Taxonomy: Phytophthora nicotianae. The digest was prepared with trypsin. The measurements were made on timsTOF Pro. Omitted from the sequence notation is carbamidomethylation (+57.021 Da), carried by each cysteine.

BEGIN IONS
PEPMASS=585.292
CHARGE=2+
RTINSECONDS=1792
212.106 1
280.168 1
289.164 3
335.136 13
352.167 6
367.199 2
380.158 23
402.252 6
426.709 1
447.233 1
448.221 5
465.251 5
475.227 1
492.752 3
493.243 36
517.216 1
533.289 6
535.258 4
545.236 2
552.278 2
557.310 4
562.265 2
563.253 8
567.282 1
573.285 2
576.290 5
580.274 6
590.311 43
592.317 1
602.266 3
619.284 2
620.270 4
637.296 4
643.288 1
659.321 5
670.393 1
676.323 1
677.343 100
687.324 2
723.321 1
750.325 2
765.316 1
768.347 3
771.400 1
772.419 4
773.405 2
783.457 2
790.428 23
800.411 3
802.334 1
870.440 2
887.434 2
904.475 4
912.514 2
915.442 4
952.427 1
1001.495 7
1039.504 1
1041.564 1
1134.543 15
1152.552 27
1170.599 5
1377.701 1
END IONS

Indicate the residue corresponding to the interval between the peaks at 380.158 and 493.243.
The step is 113.085; leucine or isoleucine (L/I) has residue mass 113.084 and matches it.

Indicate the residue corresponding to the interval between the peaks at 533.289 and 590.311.
Spacing 57.022 -> glycine (G), residue mass 57.021.

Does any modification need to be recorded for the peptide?
Yes; cyclisation to pyroglutamate on the N-terminus.

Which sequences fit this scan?
[-17.0265]-QGPNLSGMINR (99%)

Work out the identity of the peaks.
212.106 -> PN internal; 289.164 -> y2; 380.158 -> b4; 402.252 -> y3; 465.251 -> a5; 475.227 -> b5-H2O; 492.752 -> y9-NH3++; 493.243 -> b5; 533.289 -> y4; 552.278 -> a6; 562.265 -> b6-H2O; 563.253 -> b6-NH3; 573.285 -> y5-NH3; 576.290 -> p-H2O++; 580.274 -> b6; 590.311 -> y5; 619.284 -> b7-H2O; 620.270 -> b7-NH3; 637.296 -> b7; 677.343 -> y6; 750.325 -> b8-H2O; 772.419 -> y7-H2O; 773.405 -> y7-NH3; 790.428 -> y7; 904.475 -> y8

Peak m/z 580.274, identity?
m/z 580.274 is b6: the first 6 residues (QGPNLS), charge 1+.

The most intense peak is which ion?
At m/z 677.343 the ion is y6, which denotes the last 6 residues (SGMINR), charge 1+.